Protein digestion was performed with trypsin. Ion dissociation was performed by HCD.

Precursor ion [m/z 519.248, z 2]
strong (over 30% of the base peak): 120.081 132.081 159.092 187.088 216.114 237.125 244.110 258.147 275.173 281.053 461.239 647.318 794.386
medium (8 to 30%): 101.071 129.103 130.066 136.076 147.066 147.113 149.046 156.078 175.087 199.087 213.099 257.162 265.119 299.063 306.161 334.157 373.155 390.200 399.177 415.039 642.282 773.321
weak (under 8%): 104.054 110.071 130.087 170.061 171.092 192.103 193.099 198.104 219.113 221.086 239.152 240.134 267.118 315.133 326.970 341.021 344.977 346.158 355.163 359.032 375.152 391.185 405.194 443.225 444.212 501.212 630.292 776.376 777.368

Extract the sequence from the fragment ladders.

The neutral mass calculated from the precursor m/z 519.248 and charge 2+ is 1036.481 Da.

y ladder (C-terminus first), start = water + proton (19.018):
y1 147.113: +128.095 = K
y2 275.173: +128.060 = Q
y3 390.200: +115.027 = D
y4 461.239: +71.039 = A
y5 647.318: +186.079 = W
y6 794.386: +147.068 = F
From the final y ion to the full peptide (MH+): 243.10 = a gap consistent with D + K, or D + Q, or E + N, or G + W

What the steps support is [243.10]FWADQK; they leave the rest open.

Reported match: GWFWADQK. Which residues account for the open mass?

GW accounts for the 243.10 gap (calc. 243.101).
Peptide mass: 1036.477 Da (calculated).

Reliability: almost certain, 99%
Matched peaks:
101.071  Imm-Q
120.081  Imm-F
129.103  y1-H2O
130.087  y1-NH3
147.113  y1
159.092  Imm-W
216.114  a2
244.110  b2
257.162  y2-H2O
258.147  y2-NH3
275.173  y2
306.161  internal WF-CO
315.133  internal ADQ
334.157  internal WF
373.155  internal WAD
390.200  y3
405.194  internal FWA
443.225  y4-H2O
444.212  y4-NH3
461.239  y4
501.212  internal WADQ
647.318  y5
776.376  y6-H2O
794.386  y6